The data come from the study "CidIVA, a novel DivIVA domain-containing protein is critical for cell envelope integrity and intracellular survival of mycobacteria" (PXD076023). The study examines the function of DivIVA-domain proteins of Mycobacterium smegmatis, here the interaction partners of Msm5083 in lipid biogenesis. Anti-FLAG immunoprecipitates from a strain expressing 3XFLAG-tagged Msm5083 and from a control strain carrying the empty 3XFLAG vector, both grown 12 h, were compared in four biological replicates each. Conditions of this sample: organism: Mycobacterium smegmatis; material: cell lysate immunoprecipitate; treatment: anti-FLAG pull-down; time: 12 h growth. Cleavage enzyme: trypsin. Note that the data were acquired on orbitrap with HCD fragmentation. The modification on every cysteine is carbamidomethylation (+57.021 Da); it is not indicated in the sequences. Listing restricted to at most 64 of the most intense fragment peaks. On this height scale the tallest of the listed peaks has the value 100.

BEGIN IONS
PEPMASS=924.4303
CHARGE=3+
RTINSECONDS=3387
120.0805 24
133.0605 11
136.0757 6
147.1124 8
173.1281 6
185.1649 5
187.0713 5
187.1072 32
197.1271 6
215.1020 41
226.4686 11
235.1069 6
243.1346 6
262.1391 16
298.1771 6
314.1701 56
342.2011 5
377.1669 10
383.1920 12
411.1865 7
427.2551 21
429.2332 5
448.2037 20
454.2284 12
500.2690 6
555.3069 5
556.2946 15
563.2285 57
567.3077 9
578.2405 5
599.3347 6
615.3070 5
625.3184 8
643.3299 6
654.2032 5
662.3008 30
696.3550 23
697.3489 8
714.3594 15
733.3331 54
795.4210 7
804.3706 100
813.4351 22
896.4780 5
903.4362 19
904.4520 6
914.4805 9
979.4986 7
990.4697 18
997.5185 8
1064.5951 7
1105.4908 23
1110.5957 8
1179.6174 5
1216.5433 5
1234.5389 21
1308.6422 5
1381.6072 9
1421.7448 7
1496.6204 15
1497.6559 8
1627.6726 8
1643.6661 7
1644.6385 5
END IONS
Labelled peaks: y1 147.1124, y2 262.1391, y3 377.1669, y4 448.2037, y5 563.2285, y6 662.3008, y7 733.3331, y8 804.3706, y9 903.4362, y10 990.4697, y11 1105.4908, y12 1234.5389, y13 1381.6072, y14 1496.6204, y15 1643.6661, b2 215.1020, b3 314.1701, b4 427.2551, b5 556.2946, b6 643.3299, b7 714.3594, b8 813.4351, b9 914.4805, b6-H2O 625.3184, b7-H2O 696.3550, b8-H2O 795.4210, b9-H2O 896.4780, b10-H2O 997.5185, b11-H2O 1110.5957, a2 187.1072, int. DA 187.0713, int. LE 243.1346, int. VLE 342.2011, int. VLES 429.2332, imm(F) 120.0805
Matches: {"DVVLESAVTTIM(+15.99)DFEDSVAAVDADDK": "confident"}
Modifications: oxidation on M12 | Formula: C117H187N27O48S | Calculated mass: 2770.2743 Da | Precursor mass error: -1.9 ppm | Bond coverage: 23 of 25 | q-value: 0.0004 | Stretches of unproven order: D1-V2, T10-I11